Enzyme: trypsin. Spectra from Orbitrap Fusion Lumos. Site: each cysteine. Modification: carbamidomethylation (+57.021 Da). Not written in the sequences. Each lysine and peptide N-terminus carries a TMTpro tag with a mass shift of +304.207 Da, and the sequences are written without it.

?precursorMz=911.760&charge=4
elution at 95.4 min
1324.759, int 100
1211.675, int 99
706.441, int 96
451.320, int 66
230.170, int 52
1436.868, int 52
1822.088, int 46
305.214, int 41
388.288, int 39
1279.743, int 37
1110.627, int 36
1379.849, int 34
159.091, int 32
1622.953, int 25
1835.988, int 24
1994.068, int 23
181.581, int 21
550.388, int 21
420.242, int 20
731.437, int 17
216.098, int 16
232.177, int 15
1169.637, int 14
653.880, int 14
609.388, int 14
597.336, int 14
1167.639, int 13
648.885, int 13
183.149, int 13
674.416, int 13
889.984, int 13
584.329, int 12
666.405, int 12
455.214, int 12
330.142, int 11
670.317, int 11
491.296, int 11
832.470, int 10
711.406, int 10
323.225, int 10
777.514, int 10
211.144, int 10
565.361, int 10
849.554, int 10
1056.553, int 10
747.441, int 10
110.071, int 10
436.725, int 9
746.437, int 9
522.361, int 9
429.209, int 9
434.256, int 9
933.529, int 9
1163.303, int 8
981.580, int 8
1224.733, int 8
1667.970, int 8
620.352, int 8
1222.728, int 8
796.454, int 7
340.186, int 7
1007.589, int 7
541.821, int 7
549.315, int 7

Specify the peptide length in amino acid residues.
It contains 22 residues.

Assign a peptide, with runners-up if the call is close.
DKEETLPLEDGWWGPGSKPSAK [very strong, 99%]

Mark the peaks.
y1 (451.320); y2 (522.361); y3 (609.388); y4 (706.441); y8 (1379.849); y9 (1436.868); y10 (1622.953); y12++ (933.529); b1 (420.242); b3 (981.580); b3++ (491.296); b4 (1110.627); b5 (1211.675); b6 (1324.759); b7++ (711.406); b9++ (832.470); b10++ (889.984); b11 (1835.988); b5-H2O++ (597.336); b6-H2O++ (653.880); int LP-CO (183.149); int LP (211.144); int PLE (340.186); int PLED (455.214); int PGSK (674.416); immonium W (159.091); cleaved tag (305.214)

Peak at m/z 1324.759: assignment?
Ion b6 is the peak at m/z 1324.759: the first 6 residues (DKEETL), charge 1+.